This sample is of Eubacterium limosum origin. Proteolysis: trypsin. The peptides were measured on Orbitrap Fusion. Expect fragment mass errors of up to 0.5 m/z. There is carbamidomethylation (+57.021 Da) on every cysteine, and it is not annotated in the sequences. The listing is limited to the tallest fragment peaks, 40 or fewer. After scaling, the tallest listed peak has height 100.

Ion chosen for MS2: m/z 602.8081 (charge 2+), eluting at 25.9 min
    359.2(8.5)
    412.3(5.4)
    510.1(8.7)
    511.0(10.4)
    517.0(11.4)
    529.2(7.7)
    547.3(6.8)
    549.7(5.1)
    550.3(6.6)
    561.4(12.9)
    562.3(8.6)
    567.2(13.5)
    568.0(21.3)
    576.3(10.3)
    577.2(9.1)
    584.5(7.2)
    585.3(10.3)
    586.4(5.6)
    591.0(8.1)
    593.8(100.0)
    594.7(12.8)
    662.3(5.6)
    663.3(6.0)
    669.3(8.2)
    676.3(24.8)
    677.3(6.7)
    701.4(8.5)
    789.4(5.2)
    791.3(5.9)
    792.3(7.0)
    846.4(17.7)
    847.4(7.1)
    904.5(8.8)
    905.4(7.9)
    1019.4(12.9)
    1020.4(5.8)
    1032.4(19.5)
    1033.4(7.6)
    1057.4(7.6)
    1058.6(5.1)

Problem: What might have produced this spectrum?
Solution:
  ATGEGIEELASK	very strong

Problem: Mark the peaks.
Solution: 359.2 = b4 | 517.0 = y10(2+) | 547.3 = y5 | 567.2 = y11(2+) | 593.8 = prec-H2O(2+) | 676.3 = y6 | 677.3 = y6 iso1 | 789.4 = y7 | 846.4 = y8 | 847.4 = y8 iso1 | 1032.4 = y10 | 1033.4 = y10 iso1

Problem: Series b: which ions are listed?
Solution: b4.

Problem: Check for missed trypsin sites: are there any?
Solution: No, none.